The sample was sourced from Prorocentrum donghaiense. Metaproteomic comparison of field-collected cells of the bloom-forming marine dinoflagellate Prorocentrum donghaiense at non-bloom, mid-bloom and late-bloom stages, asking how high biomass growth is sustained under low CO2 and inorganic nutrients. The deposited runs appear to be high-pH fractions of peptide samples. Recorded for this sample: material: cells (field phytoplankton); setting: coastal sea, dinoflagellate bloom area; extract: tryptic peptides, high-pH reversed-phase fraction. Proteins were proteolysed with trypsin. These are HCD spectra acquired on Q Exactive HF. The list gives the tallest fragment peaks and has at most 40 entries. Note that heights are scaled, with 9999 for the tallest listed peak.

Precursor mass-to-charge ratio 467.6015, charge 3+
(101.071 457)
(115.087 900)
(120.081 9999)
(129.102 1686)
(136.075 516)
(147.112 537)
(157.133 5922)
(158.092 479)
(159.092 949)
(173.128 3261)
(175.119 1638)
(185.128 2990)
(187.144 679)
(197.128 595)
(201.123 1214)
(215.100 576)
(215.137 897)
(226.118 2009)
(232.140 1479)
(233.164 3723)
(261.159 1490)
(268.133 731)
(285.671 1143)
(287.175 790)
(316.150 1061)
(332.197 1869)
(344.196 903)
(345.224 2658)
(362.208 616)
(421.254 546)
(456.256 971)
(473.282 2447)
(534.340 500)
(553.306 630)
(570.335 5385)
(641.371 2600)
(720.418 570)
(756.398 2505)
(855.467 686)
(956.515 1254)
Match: ALFITVDAPQLGR (confidence 0.99)
PTMs: none
Formula: C64H105N17O18
Intensity explained: 88%
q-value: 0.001
Measured neutral mass: 1399.783 Da
What each peak is: 120.081 = Imm-F, 157.133 = a2+, 570.335 = y5+, 233.164 = internal LF-CO, 173.128 = internal TV-CO, 185.128 = b2+, 345.224 = y3+, 641.371 = y6+, 756.398 = y7+, 473.282 = y4+, 226.118 = internal PQ, 332.197 = b3+, 175.119 = y1+, 261.159 = internal LF, 232.140 = y2+, 956.515 = y9+, 201.123 = internal TV, 285.671 = y5++, 316.150 = internal TVD, 456.256 = y4-NH3+, 344.196 = internal FIT-H2O, 215.137 = internal IT, 855.467 = y8+, 187.144 = internal IT-CO, 553.306 = y5-NH3+, 362.208 = internal FIT, 197.128 = internal IT-H2O, 158.092 = y1-NH3+, 101.071 = Imm-Q